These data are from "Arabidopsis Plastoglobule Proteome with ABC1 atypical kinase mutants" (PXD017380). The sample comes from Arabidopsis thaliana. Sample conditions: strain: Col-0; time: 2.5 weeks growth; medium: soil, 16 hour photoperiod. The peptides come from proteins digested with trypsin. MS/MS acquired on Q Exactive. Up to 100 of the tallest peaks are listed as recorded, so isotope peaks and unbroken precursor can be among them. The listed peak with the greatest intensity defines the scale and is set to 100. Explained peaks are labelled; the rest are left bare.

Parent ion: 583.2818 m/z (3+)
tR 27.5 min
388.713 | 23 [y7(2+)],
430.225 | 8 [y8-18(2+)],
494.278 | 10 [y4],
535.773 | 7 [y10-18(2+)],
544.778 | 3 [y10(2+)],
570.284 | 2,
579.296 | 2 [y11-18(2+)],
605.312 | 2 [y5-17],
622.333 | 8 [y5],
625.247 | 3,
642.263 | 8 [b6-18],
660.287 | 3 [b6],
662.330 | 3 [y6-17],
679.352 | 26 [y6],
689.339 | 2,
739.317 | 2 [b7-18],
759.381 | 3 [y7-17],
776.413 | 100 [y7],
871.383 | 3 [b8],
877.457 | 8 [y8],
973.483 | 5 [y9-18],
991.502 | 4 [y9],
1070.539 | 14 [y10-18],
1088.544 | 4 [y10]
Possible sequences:
  LNTDESPNTPGQYGVR (0.90)
Modified residues: none | Elemental formula: C73H114N22O28 | Calculated mass: 1746.8173 Da | Error: +3.6 ppm | Intensity explained: 97% | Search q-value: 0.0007 | Order taken from the database: L1-S6, Y13-R16